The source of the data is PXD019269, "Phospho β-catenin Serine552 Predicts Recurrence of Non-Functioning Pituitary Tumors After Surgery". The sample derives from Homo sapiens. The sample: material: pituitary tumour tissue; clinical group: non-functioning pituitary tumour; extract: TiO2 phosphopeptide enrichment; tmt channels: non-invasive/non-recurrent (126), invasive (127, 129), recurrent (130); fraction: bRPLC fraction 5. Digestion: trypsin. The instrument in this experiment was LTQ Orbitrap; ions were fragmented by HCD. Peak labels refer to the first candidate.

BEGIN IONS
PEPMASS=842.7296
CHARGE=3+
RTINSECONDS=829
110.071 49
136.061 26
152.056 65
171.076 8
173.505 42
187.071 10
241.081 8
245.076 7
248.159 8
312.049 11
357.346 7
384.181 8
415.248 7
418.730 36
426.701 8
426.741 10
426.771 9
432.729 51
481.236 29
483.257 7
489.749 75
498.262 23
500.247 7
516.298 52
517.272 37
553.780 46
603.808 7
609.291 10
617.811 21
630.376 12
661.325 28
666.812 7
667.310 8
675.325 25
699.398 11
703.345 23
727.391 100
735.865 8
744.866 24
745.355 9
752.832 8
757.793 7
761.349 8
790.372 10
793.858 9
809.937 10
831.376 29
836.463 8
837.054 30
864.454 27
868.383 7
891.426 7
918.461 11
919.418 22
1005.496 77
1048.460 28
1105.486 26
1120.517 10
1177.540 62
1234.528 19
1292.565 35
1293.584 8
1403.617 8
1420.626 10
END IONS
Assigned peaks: 517.272: y5, 661.325: y7, 918.461: y10, 1005.496: y11, 1120.517: y12, 1177.540: y13, 1292.565: y14, 1420.626: y15, 415.248: b2, 516.298: b3, 727.391: b5, 864.454: b6, 432.729: b6(2+), 489.749: b7(2+), 553.780: b8(2+), 617.811: b9(2+), 675.325: b10(2+), 761.349: b12(2+), 500.247: y5-NH3, 1403.617: y15-NH3, 481.236: b7-NH3(2+), 609.291: b9-NH3(2+), 666.812: b10-NH3(2+), 752.832: b12-NH3(2+), 868.383: b15-NH3(2+), 699.398: a5, 837.054: prec-NH3(3+), 110.071: H immonium, 667.310: b10-NH3(2+)+i
Ranked matches:
* (+229.16)-GQTPNHNQQDGDSGSLGSPSASR, probability 99%
Mods: a TMT 6/10/11-plex tag on the N-terminus
Elemental formula: C97[13C]4H161N34[15N]O41
Intensity explained: 61%
Backbone bonds with an ion: 13 of 22
Organism: Homo sapiens
Order not fixed by the main ion series: G1-Q2, P4-N5, G14-L16, G17-S18, P19-R23